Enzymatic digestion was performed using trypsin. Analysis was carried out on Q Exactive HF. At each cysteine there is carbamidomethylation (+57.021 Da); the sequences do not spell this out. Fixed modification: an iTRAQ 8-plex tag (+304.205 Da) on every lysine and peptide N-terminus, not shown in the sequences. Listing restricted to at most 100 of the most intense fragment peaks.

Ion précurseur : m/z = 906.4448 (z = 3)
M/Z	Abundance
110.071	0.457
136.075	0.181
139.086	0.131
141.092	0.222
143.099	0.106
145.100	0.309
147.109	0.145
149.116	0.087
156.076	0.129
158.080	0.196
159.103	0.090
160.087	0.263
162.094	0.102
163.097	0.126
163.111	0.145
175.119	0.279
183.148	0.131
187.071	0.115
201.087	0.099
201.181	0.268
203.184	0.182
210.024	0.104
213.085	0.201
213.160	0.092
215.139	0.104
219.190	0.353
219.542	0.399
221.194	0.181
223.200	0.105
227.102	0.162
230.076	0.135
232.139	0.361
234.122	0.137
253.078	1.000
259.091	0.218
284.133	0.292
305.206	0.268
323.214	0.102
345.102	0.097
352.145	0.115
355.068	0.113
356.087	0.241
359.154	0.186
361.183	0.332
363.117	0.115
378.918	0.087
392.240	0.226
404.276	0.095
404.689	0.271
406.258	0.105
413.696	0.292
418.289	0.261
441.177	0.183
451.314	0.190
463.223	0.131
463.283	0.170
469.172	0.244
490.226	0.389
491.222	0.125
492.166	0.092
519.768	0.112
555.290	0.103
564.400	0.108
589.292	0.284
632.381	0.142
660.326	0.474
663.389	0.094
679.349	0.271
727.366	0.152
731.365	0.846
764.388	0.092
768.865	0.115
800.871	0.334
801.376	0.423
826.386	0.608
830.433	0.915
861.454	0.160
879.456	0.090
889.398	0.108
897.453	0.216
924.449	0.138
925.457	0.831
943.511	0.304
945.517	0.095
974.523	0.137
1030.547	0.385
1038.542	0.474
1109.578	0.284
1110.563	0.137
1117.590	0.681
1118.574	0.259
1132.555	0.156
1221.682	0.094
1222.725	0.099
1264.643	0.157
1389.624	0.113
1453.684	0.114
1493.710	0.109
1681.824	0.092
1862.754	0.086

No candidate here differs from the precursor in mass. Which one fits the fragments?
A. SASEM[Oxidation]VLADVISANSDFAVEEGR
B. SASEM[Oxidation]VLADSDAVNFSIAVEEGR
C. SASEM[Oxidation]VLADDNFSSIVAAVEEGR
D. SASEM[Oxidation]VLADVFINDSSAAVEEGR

C, namely SASEM[Oxidation]VLADDNFSSIVAAVEEGR.

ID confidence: very high
Peaks accounted for: 175.119 (y1), 232.139 (y2), 345.102 (internal DDN), 361.183 (y3), 392.240 (b1), 463.283 (b2), 490.226 (y4), 589.292 (y5), 660.326 (y6), 679.349 (b4), 731.365 (y7), 826.386 (b5), 830.433 (y8), 861.454 (b6-CH4SO), 925.457 (b6), 943.511 (y9), 1030.547 (y10), 1038.542 (b7), 1109.578 (b8), 1117.590 (y11), 1264.643 (y12), 1453.684 (b11), 1493.710 (y14)